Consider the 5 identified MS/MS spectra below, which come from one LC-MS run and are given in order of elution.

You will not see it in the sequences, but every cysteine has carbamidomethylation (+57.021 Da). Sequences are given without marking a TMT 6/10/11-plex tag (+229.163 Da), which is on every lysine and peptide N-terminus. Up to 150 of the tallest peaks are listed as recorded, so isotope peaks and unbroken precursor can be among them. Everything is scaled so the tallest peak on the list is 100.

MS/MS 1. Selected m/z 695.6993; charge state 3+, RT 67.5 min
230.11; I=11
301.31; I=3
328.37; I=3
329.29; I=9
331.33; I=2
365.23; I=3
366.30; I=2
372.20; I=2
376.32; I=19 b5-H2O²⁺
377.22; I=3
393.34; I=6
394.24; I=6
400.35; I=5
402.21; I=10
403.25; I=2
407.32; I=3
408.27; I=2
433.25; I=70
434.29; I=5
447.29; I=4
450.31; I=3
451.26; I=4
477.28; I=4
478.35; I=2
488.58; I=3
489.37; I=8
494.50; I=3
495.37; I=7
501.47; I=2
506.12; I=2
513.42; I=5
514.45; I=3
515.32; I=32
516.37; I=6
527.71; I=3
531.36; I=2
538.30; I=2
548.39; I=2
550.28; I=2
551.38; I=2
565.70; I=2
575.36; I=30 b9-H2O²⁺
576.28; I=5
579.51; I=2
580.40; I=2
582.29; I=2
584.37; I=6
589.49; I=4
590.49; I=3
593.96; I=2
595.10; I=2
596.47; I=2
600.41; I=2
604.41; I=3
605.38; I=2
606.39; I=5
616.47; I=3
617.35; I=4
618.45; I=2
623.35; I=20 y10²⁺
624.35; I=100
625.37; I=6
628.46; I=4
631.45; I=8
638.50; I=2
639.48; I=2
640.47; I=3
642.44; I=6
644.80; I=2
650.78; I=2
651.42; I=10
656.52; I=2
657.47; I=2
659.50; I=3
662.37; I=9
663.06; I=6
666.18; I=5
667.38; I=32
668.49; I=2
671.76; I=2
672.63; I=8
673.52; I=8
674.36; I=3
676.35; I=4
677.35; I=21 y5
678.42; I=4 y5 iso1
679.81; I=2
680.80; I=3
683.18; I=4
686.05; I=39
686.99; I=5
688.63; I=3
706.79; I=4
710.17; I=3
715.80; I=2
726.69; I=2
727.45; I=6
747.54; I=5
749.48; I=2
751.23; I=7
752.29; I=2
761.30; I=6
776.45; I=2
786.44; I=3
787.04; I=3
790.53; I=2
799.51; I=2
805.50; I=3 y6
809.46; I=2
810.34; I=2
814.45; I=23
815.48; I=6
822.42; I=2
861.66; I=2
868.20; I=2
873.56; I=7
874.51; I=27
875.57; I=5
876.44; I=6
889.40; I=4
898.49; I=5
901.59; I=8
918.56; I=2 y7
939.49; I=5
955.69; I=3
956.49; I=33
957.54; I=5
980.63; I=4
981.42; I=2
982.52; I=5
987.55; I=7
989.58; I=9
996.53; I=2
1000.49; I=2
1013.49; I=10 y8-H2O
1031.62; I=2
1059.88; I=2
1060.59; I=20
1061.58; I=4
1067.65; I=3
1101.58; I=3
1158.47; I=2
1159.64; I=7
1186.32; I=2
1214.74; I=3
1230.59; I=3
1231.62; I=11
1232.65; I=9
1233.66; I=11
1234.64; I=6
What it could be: {"HAPHPADVLLQSDWNR": "probable, 95%"}
Matched intensity: 11%
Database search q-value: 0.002
Order not fixed by the main ion series: H1-A6, D7-L9, S12-R16

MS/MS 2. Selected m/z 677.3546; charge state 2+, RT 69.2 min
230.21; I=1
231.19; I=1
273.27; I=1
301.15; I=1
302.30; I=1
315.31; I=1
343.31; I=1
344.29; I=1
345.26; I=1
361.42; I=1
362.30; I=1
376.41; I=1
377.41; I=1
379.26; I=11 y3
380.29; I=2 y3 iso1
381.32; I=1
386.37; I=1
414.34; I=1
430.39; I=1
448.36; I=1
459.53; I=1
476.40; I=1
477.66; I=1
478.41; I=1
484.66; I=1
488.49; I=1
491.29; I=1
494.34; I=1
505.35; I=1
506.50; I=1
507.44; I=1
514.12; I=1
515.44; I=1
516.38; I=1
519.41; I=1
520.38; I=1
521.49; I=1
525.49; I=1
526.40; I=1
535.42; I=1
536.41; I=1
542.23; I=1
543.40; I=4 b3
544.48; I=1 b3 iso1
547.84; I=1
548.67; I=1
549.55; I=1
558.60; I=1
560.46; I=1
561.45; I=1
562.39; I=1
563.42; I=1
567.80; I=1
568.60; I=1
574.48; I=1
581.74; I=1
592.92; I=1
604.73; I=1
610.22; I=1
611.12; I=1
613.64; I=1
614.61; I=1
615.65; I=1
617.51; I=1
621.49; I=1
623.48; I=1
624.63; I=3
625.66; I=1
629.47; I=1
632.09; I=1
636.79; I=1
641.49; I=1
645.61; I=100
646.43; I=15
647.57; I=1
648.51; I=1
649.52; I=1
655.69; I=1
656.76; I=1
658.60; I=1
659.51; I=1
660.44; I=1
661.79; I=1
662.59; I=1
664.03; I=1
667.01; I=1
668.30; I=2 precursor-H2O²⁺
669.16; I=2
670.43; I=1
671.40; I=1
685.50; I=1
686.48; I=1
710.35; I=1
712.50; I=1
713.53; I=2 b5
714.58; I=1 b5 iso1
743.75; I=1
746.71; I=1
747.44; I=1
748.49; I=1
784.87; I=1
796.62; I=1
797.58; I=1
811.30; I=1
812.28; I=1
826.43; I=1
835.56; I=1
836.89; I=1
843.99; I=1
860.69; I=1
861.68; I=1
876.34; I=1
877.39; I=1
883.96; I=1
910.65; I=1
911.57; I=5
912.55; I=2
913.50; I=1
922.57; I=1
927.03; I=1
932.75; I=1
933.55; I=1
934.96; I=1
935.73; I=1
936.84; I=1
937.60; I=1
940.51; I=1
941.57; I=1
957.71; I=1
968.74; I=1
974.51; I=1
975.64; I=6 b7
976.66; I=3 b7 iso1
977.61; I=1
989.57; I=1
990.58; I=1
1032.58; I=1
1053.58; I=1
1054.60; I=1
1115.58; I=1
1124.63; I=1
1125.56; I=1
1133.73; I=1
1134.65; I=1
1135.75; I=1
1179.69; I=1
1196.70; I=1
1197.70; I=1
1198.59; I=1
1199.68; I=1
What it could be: {"AIEAVM(ox)DGFR": "secure, 99%"}
Matched intensity: 14%
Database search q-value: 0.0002
Order not fixed by the main ion series: A1-E3, A4-V5, M6-D7, G8-R10

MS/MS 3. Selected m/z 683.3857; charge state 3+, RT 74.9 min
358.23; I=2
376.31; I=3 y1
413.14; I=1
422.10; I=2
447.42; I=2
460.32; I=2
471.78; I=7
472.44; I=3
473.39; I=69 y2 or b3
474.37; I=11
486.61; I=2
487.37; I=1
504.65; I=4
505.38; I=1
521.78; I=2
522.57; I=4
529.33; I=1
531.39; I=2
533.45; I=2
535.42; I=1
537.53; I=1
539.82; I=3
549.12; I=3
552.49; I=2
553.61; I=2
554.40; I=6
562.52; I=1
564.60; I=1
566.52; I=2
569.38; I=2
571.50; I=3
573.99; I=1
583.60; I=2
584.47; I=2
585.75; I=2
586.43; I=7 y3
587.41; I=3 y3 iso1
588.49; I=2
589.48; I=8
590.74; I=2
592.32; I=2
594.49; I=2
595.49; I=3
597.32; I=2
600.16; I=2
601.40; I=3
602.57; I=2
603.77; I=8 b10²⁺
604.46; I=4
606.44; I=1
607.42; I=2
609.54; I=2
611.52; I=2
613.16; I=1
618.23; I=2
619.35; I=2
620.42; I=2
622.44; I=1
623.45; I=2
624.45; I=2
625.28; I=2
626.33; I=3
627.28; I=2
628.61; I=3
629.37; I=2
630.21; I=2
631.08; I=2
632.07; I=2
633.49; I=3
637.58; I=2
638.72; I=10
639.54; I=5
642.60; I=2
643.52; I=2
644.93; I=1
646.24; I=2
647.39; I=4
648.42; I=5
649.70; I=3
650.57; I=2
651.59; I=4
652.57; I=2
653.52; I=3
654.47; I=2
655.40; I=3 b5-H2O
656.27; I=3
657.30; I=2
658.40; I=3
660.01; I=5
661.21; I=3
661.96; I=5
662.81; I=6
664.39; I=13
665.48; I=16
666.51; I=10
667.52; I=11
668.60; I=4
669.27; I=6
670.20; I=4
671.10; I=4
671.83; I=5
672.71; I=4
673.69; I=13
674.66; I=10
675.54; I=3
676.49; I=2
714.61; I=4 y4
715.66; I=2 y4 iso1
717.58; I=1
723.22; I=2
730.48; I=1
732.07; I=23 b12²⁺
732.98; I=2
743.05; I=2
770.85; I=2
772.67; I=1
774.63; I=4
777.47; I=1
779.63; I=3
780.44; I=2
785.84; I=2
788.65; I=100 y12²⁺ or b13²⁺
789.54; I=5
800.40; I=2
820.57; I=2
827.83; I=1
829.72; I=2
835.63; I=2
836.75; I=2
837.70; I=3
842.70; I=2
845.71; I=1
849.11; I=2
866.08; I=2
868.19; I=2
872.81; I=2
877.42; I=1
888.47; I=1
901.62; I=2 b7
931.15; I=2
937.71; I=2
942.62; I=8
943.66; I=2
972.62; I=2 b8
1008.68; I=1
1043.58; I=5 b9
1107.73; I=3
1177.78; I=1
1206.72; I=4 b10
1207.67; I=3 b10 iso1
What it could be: {"VSGAELDAAYQQIPK": "secure, 99%"}
Matched intensity: 37%
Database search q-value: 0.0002
Order not fixed by the main ion series: V1-D7, I13-P14

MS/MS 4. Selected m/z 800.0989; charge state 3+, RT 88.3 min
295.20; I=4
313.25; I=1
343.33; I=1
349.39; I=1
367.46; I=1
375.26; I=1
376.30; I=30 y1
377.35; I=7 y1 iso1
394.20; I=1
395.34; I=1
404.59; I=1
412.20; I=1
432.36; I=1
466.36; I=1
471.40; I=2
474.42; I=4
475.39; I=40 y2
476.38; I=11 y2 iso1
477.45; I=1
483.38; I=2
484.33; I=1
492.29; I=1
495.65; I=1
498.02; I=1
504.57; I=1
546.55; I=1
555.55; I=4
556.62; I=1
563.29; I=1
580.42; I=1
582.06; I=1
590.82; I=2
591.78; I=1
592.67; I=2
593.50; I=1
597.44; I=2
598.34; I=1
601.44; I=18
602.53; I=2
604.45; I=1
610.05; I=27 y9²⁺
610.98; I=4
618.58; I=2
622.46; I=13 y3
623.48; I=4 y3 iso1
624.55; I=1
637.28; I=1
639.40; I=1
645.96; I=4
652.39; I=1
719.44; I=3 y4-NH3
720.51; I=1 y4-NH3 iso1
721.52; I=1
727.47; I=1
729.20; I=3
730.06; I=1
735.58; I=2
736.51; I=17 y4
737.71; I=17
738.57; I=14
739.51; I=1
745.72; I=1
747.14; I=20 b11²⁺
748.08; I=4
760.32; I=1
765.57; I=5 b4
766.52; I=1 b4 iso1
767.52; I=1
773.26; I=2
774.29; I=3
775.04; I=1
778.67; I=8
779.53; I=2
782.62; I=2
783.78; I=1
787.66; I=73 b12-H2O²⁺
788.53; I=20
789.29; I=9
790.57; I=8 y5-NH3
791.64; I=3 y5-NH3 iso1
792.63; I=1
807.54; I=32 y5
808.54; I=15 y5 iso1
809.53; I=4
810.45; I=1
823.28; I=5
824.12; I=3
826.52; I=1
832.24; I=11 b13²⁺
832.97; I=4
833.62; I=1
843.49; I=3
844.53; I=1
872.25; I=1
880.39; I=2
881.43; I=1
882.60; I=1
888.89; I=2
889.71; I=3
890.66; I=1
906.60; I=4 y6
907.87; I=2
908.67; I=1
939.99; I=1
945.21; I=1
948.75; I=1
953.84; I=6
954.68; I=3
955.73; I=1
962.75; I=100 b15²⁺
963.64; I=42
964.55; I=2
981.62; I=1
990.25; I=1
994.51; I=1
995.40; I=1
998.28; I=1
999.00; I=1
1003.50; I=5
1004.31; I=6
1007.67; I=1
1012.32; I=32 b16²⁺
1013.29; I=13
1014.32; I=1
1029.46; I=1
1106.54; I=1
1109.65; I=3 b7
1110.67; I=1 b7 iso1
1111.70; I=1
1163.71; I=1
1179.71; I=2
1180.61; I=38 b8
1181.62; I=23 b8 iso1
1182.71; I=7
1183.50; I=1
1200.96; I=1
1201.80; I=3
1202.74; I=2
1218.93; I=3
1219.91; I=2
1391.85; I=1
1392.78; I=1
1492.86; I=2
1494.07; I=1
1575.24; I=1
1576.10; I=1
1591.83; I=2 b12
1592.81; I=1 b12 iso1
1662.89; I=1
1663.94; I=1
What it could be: {"LQFFDNDAPNTVANFVK": "secure, 99%"}
Matched intensity: 61%
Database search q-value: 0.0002
Order not fixed by the main ion series: L1-F4, D5-D7, P9-T11

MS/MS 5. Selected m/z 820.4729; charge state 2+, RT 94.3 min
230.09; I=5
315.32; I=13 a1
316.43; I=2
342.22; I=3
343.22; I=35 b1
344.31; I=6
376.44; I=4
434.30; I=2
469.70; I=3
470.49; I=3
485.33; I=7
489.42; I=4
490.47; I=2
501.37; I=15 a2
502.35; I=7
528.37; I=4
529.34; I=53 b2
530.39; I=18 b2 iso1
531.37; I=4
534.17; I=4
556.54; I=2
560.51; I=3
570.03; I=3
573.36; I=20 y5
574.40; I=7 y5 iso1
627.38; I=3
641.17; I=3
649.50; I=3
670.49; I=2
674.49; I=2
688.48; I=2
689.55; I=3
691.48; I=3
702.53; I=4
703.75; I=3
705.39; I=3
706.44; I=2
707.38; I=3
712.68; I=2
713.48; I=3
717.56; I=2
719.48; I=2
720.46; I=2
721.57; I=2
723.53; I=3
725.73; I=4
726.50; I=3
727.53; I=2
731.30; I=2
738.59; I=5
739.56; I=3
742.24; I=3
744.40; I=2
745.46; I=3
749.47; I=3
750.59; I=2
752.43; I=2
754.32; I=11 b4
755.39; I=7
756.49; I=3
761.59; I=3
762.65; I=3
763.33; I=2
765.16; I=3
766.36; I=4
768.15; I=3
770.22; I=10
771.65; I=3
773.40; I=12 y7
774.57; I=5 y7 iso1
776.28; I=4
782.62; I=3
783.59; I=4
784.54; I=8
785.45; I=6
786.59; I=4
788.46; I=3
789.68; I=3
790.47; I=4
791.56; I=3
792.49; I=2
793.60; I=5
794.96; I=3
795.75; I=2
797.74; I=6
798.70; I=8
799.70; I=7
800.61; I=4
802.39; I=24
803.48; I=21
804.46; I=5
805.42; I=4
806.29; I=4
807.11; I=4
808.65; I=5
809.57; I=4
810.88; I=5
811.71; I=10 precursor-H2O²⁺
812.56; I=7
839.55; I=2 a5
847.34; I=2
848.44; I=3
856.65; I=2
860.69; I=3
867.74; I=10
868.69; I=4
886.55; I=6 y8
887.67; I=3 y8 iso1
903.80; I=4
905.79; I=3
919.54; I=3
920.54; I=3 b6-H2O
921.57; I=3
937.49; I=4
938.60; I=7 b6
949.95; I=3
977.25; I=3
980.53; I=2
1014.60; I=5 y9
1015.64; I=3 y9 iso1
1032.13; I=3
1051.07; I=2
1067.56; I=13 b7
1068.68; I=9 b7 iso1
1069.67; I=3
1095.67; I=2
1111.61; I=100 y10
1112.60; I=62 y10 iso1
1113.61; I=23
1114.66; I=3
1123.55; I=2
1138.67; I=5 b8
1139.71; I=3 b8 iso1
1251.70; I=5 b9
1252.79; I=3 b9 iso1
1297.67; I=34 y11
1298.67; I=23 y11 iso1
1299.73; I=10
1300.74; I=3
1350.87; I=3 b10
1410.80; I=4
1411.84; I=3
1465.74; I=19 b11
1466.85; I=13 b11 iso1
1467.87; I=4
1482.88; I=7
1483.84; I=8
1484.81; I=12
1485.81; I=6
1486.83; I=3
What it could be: {"LWPQIAEAIVDR": "secure, 99%"}
Matched intensity: 51%
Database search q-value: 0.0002
Order not fixed by the main ion series: none

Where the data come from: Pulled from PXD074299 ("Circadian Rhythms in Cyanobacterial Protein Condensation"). The sample material stems from Synechococcus elongatus PCC 7942 = FACHB-805. Conditions of this sample: strain: PCC 7942; time: dawn; extract: soluble supernatant fraction. Protein cleavage by trypsin. These are CID spectra acquired on Orbitrap Fusion Lumos. Low-resolution MS/MS; allow 0.5 m/z on fragment masses.